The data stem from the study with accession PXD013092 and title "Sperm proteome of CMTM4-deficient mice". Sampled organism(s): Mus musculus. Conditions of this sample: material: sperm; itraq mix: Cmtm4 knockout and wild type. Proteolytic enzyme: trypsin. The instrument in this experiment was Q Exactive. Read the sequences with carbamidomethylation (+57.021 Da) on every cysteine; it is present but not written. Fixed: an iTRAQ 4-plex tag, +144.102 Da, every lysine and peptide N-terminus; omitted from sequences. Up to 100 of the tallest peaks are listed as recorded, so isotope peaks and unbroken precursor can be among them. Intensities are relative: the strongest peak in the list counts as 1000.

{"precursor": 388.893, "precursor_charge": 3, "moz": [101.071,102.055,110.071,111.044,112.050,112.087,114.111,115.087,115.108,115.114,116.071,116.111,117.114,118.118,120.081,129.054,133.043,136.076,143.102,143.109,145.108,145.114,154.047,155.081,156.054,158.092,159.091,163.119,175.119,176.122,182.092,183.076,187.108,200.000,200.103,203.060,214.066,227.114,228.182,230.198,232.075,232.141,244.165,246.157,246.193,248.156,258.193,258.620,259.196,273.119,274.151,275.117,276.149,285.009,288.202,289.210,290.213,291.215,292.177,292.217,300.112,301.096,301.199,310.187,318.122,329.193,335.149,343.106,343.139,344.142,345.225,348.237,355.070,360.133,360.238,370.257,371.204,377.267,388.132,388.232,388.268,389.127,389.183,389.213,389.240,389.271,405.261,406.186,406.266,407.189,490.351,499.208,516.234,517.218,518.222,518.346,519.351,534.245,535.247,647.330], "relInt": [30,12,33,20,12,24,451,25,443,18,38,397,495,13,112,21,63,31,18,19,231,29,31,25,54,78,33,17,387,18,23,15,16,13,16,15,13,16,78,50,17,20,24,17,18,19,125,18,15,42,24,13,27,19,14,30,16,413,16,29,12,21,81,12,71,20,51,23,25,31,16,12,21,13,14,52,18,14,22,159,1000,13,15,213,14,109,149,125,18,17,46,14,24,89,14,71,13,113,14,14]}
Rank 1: IFIIQACR
P(correct): 75%
Next best: LFIIQACR (confidence 25%)
Peak identities (first sequence): 101.071 Q immonium, 112.087 R-17 immonium, 114.111 tag reporter, 115.108 tag reporter, 115.114 tag reporter, 116.111 tag reporter, 117.114 tag reporter, 118.118 tag reporter isotope, 120.081 F immonium, 133.043 C(cam) immonium, 145.108 tag ion, 158.092 y1-17, 175.119 y1, 176.122 y1 isotope, 230.198 a1, 258.193 b1, 259.196 b1 isotope, 318.122 y2-17, 335.149 y2, 360.133 int(QAC), 377.267 a2, 405.261 b2, 406.186 y3, 406.266 b2 isotope, 407.189 y3 isotope, 490.351 a3, 516.234 y4-18, 517.218 y4-17, 518.222 y4-17 isotope, 518.346 b3, 519.351 b3 isotope, 534.245 y4, 535.247 y4 isotope, 647.330 y5